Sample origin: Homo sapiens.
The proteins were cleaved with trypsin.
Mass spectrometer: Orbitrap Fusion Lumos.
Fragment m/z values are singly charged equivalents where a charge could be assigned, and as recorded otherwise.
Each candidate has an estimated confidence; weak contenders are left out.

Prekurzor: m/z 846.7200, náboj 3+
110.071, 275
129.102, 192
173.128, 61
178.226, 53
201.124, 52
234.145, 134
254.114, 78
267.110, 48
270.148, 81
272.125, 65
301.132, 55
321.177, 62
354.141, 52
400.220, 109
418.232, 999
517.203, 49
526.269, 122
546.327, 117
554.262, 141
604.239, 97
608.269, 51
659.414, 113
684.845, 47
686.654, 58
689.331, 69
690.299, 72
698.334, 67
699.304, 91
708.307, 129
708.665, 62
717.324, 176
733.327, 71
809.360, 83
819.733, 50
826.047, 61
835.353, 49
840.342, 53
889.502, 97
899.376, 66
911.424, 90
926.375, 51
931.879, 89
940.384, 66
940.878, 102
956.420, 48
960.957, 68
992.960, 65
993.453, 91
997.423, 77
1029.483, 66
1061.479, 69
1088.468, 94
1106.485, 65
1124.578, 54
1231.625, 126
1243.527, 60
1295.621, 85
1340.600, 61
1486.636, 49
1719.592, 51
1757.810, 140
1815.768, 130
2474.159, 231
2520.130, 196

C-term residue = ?
Lysine (K)

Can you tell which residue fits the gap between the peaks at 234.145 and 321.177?
The interval measures 87.032 and matches serine (S), residue mass 87.032.

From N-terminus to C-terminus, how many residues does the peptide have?
It has 23 residues.

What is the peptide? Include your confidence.
LSSEHYSSQSHGN(deam)SM(ox)TELKPSSK, probability 0.95

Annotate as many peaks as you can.
m/z 234.145: y2
m/z 321.177: y3
m/z 418.232: y4
m/z 546.327: y5
m/z 659.414: y6
m/z 889.502: y8
m/z 1295.621: y12
m/z 911.424: y17^2+
m/z 992.960: y18^2+
m/z 1061.479: y19^2+
m/z 201.124: b2
m/z 554.262: b5
m/z 717.324: b6
m/z 1106.485: b10
m/z 1243.527: b11
m/z 708.307: b13^2+
m/z 940.384: b17^2+
m/z 129.102: y1-H2O
m/z 400.220: y4-H2O
m/z 1231.625: y12-CH4SO
m/z 960.957: y18-CH4SO^2+
m/z 1029.483: y19-CH4SO^2+
m/z 270.148: b3-H2O
m/z 699.304: b6-H2O
m/z 1088.468: b10-H2O
m/z 931.879: b17-NH3^2+
m/z 173.128: a2
m/z 689.331: a6
m/z 254.114: internal PSS-H2O
m/z 267.110: internal EH
m/z 272.125: internal PSS
m/z 301.132: internal HY
m/z 354.141: internal SEH
m/z 517.203: internal SEHY
m/z 110.071: imm. H
m/z 940.878: b17^2+ iso1
m/z 993.453: y18^2+ iso1

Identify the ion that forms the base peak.
m/z 418.232 is y4: the last 4 residues (PSSK), charge 1+.

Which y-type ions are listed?
y2, y3, y4, y5, y6, y8, y12, y17, y18 and y19.

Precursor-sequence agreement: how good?
The mass error is +1.6 ppm, as the calculated m/z is 846.7186.

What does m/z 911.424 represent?
The peak at m/z 911.424 comes from y17^2+, that is, the last 17 residues (SSQSHGNSMTELKPSSK), charge 2+.